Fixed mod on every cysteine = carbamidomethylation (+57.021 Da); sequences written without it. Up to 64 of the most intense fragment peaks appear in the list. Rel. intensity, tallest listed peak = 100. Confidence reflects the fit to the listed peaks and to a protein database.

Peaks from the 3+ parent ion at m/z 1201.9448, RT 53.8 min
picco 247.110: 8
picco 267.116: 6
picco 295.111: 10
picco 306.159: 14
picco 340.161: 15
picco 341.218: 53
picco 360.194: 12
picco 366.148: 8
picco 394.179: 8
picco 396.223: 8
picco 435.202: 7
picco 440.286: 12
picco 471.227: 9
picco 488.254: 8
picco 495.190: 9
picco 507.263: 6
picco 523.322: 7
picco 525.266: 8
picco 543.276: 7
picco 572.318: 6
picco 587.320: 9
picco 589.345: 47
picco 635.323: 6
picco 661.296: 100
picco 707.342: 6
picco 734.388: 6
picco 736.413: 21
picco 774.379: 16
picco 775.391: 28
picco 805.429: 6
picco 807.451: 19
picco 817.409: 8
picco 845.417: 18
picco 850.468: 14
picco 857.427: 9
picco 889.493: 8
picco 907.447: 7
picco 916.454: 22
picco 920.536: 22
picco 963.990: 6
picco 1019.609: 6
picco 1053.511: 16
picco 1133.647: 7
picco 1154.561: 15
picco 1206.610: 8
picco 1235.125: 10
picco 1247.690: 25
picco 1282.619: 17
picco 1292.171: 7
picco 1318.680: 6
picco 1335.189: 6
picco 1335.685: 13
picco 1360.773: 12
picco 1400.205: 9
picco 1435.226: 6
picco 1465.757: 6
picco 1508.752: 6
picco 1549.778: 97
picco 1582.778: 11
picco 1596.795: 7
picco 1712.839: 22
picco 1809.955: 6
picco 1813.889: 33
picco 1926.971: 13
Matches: {"VQLVM[Oxidation]FAESLGGVESLITYPAVQTHAAIPEEMR at M+1": "near certain"}
Calculated monoisotopic mass: 3601.8160 Da
Matched intensity: 68%
Source protein: Cys/Met metabolism pyridoxal-phosphate-dependent protein (Cthe_2799, A3DJ69)
Position in protein: 323-355
Protein's organism: Acetivibrio thermocellus
Residues the ladder does not order: V1-L3, S9-L10, G12-L16, P20-V22, P29-E30, M32-R33
Fragment ions:
picco 247.110: 8 "int VM[Oxidation]"
picco 267.116: 6 "int M[Oxidation]F-CO"
picco 295.111: 10 "int M[Oxidation]F"
picco 306.159: 14 "y2"
picco 340.161: 15 "unknown"
picco 341.218: 53 "b3"
picco 360.194: 12 "int LVM[Oxidation]"
picco 366.148: 8 "int M[Oxidation]FA"
picco 394.179: 8 "int VM[Oxidation]F"
picco 396.223: 8 "int PAVQ"
picco 435.202: 7 "y3"
picco 440.286: 12 "b4"
picco 471.227: 9 "unknown"
picco 488.254: 8 "int QLVM[Oxidation]"
picco 495.190: 9 "int M[Oxidation]FAE"
picco 507.263: 6 "int LVM[Oxidation]F"
picco 523.322: 7 "b5-CH4SO"
picco 525.266: 8 "unknown"
picco 543.276: 7 "unknown"
picco 572.318: 6 "unknown"
picco 587.320: 9 "b5"
picco 589.345: 47 "unknown"
picco 635.323: 6 "unknown"
picco 661.296: 100 "y5"
picco 707.342: 6 "unknown"
picco 734.388: 6 "b6"
picco 736.413: 21 "unknown"
picco 774.379: 16 "y6"
picco 775.391: 28 "y14^2"
picco 805.429: 6 "b7"
picco 807.451: 19 "unknown"
picco 817.409: 8 "unknown"
picco 845.417: 18 "y7"
picco 850.468: 14 "unknown"
picco 857.427: 9 "unknown"
picco 889.493: 8 "unknown"
picco 907.447: 7 "y16^2"
picco 916.454: 22 "y8"
picco 920.536: 22 "unknown"
picco 963.990: 6 "y17^2"
picco 1019.609: 6 "unknown"
picco 1053.511: 16 "y9"
picco 1133.647: 7 "unknown"
picco 1154.561: 15 "y10"
picco 1206.610: 8 "y22^2"
picco 1235.125: 10 "y23^2"
picco 1247.690: 25 "unknown"
picco 1282.619: 17 "y11"
picco 1292.171: 7 "unknown"
picco 1318.680: 6 "unknown"
picco 1335.189: 6 "y25^2"
picco 1335.685: 13 "b25-NH3^2"
picco 1360.773: 12 "unknown"
picco 1400.205: 9 "unknown"
picco 1435.226: 6 "y27^2"
picco 1465.757: 6 "unknown"
picco 1508.752: 6 "y28^2"
picco 1549.778: 97 "y14"
picco 1582.778: 11 "unknown"
picco 1596.795: 7 "unknown"
picco 1712.839: 22 "y15"
picco 1809.955: 6 "unknown"
picco 1813.889: 33 "y16"
picco 1926.971: 13 "y17"

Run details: The sample: organism: SEM1b microbial consortium (Ruminiclostridium thermocellum, Coprothermobacter proteolyticus, Methanothermobacter thermautotrophicus and others); material: cells from culture; medium: spruce cellulose medium; time: 18 h. Cleaved with trypsin. The measurements used Q Exactive as the mass spectrometer and HCD for fragmentation.